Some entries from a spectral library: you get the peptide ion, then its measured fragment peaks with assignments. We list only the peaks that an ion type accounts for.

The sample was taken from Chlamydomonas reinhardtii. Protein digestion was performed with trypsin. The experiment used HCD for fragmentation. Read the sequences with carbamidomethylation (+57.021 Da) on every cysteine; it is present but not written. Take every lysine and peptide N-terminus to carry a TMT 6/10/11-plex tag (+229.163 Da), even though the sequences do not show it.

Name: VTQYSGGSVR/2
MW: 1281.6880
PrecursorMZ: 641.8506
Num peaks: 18
112.086 6 R-NH3 immonium
136.075 10 Y immonium
158.091 14 y1-NH3
175.118 44 y1
230.169 100 whole tag
257.159 6 y2-NH3
301.241 21 a1
329.236 23 b1
430.284 6 b2
558.342 20 b3
562.290 5 y6
721.405 12 b4
725.353 11 y7
865.460 11 b6
922.480 15 b7
954.457 29 y9
981.512 4 a8
1009.512 16 b8
How sure: high, 99%

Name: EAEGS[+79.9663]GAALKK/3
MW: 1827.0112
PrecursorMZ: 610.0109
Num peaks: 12
230.169 32 whole tag
359.211 9 b1
376.274 20 y1
423.810 7 y3^2
459.329 6 y4^2
523.358 8 y6^2
559.289 4 b3
577.349 100 parent-H3PO4^3
586.380 5 y8-H3PO4^2
650.900 4 y9-H3PO4^2
677.887 5 b10-H3PO4^2
686.421 6 y10-H3PO4^2
How sure: high, 99%

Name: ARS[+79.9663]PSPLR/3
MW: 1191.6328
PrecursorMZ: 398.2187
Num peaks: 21
112.087 16 R-NH3 immonium
158.092 10 y1-NH3
175.118 77 y1
183.148 15 int(PL-CO)
211.144 10 int(PL)
229.157 100 b2^2
230.169 12 whole tag
263.667 77 b3-H3PO4^2
273.212 10 a1
288.202 7 y2
301.206 19 b1
312.656 23 b3^2
355.710 20 b5-H3PO4^2
365.558 54 parent-H3PO4^3
368.228 24 y3-NH3
385.254 50 y3
395.693 15 b5-H2O^2
440.280 10 b2-NH3
472.286 16 y4
551.328 15 y5-H2O
569.338 71 y5
How sure: high, 99%